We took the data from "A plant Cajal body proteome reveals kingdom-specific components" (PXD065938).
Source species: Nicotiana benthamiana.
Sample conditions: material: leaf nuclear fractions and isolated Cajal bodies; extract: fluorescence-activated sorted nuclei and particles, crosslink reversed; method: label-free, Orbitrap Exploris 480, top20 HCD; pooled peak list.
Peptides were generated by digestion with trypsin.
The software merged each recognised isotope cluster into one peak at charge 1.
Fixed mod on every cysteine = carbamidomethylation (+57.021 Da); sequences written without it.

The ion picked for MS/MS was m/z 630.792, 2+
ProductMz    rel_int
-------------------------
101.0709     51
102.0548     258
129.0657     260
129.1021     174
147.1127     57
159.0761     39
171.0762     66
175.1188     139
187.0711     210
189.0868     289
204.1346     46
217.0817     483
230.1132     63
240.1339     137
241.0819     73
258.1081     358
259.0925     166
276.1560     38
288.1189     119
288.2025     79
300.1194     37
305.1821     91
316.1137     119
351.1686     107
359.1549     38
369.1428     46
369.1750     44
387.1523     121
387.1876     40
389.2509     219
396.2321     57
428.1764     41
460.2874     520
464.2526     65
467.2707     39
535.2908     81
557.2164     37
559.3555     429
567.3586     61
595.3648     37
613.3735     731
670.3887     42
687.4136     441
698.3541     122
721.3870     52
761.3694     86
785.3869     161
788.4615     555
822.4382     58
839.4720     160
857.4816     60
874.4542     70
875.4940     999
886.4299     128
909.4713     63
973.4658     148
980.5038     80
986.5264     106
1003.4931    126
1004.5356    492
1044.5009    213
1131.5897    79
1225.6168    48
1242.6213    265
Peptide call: SEASTSYALM[Oxidation]GK
Chance of being right: 0.99
PTMs: oxidation on M10 | Chemical formula: C52H85N13O21S | Theoretical neutral mass: 1259.5704 Da | Bonds covered: 10 of 11 | Neutral mass: 1259.569 Da
Peaks accounted for: 147.1127 [y1+ +K]; 204.1346 [y2+ +G]; 351.1686 [y3+ +M[Oxidation]]; 464.2526 [y4+ +L]; 535.2908 [y5+ +A]; 698.3541 [y6+ +Y]; 785.3869 [y7+ +S]; 886.4299 [y8+ +T]; 973.4658 [y9+ +S]; 1044.5009 [y10+ +A]; 217.0817 [b2+ +SE]; 288.1189 [b3+ +A]; 129.1021 [y1-H2O+]; 721.3870 [y7-CH4SO+]; 822.4382 [y8-CH4SO+]; 909.4713 [y9-CH4SO+]; 980.5038 [y10-CH4SO+]; 189.0868 [a2+]; 102.0548 [immonium E]